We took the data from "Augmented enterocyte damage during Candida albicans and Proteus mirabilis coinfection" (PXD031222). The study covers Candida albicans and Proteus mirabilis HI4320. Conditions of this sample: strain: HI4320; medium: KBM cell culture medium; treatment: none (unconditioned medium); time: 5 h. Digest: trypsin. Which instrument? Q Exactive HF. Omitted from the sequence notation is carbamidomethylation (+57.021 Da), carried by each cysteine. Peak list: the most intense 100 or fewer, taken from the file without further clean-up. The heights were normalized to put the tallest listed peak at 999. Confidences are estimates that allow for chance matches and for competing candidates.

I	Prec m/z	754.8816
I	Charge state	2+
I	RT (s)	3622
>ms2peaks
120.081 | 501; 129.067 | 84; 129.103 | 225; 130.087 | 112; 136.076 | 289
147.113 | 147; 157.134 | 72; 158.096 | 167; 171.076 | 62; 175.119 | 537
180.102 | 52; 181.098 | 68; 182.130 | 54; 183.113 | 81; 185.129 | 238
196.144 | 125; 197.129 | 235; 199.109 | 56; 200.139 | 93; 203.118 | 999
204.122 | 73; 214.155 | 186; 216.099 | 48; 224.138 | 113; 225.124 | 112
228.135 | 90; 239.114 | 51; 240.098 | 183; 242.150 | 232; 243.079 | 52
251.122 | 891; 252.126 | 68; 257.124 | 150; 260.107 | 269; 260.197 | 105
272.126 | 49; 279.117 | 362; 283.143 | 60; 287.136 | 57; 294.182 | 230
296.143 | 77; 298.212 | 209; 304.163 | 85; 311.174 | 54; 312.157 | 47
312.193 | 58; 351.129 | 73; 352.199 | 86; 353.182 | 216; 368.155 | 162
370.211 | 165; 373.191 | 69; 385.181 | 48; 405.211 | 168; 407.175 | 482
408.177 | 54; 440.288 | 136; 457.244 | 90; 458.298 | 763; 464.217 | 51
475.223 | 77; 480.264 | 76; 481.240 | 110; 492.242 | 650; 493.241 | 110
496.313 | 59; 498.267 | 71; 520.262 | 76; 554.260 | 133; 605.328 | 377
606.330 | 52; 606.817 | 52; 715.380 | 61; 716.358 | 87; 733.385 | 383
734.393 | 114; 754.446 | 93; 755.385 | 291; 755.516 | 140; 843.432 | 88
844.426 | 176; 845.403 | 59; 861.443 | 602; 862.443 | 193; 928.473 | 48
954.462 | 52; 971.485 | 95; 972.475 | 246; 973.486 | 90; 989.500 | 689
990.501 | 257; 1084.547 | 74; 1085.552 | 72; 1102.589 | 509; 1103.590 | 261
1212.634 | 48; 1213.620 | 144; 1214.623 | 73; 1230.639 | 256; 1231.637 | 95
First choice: FMQLQQQISTER
Est. probability: 99%
Monoisotopic mass: 1507.7453 Da | Precursor mass error: +2.2 ppm | Explained intensity: 57% | Organism: Proteus mirabilis | Order taken from the database: F1-M2
Fragment matches: y1 +R (175.119), y2 +E (304.163), y3 +T (405.211), y4 +S (492.242), y5 +I (605.328), y6 +Q (733.385), y7 +Q (861.443), y8 +Q (989.500), y9 +L (1102.589), y10 +Q (1230.639), b2 +FM (279.117), b3 +Q (407.175), b4 +L (520.262), y2-17 (287.136), y6-18 (715.380), y6-17 (716.358), y7-18 (843.432), y7-17 (844.426), y8-18 (971.485), y8-17 (972.475), y10-18 (1212.634), y10-17 (1213.620), y10-18^2+ (606.817), a2 (251.122), QL-28 internal (214.155), QL internal (242.150), QQ internal (257.124), MQ internal (260.107), QLQ internal (370.211), MQL internal (373.191), QQQ internal (385.181), QQIS internal (457.244), QLQQ internal (498.267), Imm-F (120.081), a2 M+1 (252.126), b3 M+1 (408.177), y5 M+1 (606.330), y6 M+1 (734.393), y7 M+1 (862.443), y8-17 M+1 (973.486), y8 M+1 (990.501), y9 M+1 (1103.590), y10-17 M+1 (1214.623), y10 M+1 (1231.637)